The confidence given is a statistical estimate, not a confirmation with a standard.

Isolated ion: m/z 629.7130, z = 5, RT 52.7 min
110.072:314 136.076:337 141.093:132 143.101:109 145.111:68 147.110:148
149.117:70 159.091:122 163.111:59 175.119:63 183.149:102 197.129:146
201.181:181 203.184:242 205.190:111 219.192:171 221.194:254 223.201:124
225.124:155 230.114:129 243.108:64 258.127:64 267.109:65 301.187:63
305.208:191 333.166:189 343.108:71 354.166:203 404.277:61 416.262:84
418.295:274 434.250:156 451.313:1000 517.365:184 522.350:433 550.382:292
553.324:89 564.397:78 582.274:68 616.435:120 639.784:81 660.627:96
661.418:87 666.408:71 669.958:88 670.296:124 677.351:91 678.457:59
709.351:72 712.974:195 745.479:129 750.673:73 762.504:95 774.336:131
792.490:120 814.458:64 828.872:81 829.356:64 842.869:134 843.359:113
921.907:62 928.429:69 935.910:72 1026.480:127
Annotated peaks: y1 +K[iTRAQ8plex] (451.313) | y2 +A (522.350) | b1 +[iTRAQ8plex]-E (434.250) | b3 +WG (677.351) | b6 +YAD (1026.480) | b7 2+ +H (582.274) | b8 2+ +N[Deamidated] (639.784) | b11 2+ +GPD (774.336) | b12 2+ +H (842.869) | b13 2+ +W (935.910) | b14 3+ +H (669.958) | b15 3+ +E (712.974) | b16 3+ +L (750.673) | imm(H) (110.072) | imm(Y) (136.076) | imm(W) (159.091) | b14 3+ iso1 (670.296)
Ranking:
1. [iTRAQ8plex]-EWGYADHN[Deamidated]GPDHWHELYPIAK[iTRAQ8plex] 0.98
Modifications: an iTRAQ 8-plex tag on the N-terminus, deamidation on N8 and an iTRAQ 8-plex tag on K21
Molecular formula: C132[13C]14H202N36[15N]2O40
Calculated monoisotopic mass: 3143.5351 Da
Explained intensity: 39%
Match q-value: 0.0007

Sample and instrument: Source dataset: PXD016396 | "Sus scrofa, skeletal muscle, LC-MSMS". Sample species: Sus scrofa domesticus. Recorded for this sample: run type: fraction series; strain: Duroc x Landrace x Large White crossbred; material: longissimus dorsi skeletal muscle; multiplexed diets: control (1.31% lysine), lysine deficiency (0.83% lysine), lysine rescue, pooled reference; fraction: 12. Enzymatic digestion was performed using trypsin. Mass spectrometer: Orbitrap Fusion. Fragmentation method: HCD.